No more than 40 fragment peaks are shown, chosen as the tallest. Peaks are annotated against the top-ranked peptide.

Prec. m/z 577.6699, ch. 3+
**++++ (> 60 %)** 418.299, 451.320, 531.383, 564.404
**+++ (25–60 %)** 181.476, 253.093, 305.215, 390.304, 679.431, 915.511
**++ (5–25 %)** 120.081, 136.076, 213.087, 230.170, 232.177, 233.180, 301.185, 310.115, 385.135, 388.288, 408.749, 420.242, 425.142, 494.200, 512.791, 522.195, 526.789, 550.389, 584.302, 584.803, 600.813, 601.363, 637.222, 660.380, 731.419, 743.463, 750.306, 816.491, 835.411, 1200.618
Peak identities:
451.320,y1+
564.404,y2+
679.431,y3+
816.491,y4+
408.749,y4++
1200.618,y8+
600.813,y8++
418.299,b1+
531.383,b2+
743.463,b4+
915.511,b6+
526.789,b7++
584.302,b8++
390.304,a1+
213.087,int PD
253.093,int DH
310.115,int GDH
385.135,int PDGD
425.142,int DGDH
522.195,int PDGDH
637.222,int PDGDHD
305.215,whole tag
584.803,b8++ 13C
Potential peptides: {"(+304.21)-ILPDGDHDLK(+304.21)": "secure"}
PTMs: a TMTpro tag on the N-terminus and a TMTpro tag on K10; Chemical formula: C65[13C]14H129N15[15N]4O23; Calculated monoisotopic mass: 1729.9860 Da; Mass error: +1.1 ppm; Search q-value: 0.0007; Measured neutral mass: 1729.988 Da; Residues whose order the peaks leave open: P3-D4, G5-D6

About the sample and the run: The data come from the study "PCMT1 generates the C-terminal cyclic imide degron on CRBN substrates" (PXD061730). Species in the dataset: Homo sapiens and Mus musculus. The sample: run type: fraction series; material: hippocampus; tmt channels: wild type and Crbn knockout mice (4 each); fraction: 4. The protein sample was treated with trypsin for digestion. Recorded with HCD fragmentation (instrument: Orbitrap Eclipse).